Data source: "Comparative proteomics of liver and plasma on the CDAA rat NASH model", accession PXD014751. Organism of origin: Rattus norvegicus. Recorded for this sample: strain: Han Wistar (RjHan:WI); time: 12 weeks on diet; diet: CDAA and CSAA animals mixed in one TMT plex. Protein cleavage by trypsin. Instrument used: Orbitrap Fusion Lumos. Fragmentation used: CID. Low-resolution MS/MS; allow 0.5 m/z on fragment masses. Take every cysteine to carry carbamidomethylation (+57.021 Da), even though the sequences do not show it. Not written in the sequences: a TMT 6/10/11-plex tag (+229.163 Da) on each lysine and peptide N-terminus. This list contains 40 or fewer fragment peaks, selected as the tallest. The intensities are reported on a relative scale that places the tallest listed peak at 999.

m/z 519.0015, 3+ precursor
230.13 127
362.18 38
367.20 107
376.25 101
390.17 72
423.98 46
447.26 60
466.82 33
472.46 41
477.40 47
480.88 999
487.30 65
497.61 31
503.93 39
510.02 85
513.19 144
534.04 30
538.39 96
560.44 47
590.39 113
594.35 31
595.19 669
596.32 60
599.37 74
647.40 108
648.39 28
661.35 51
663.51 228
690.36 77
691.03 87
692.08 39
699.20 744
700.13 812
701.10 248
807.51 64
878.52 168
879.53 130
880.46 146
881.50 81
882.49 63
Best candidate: HLNDLKK
Certainty: 98%
Modifications: only the fixed ones | Elemental formula: C62[13C]12H126N15[15N]3O17 | Monoisotopic mass: 1553.9862 Da | Precursor mass error: -2.3 ppm | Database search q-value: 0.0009 | Measured neutral mass: 1553.983 Da | Order not shown by the fragments: L5-K6
Interpreted peaks: b1 at 367.20, y1 at 376.25, y3++ at 423.98, y4-H2O++ at 472.46, y4++ at 480.88, precursor-H2O+++ at 513.19, y5++ at 538.39, b6++ at 590.39, b3 at 594.35, y6++ at 595.19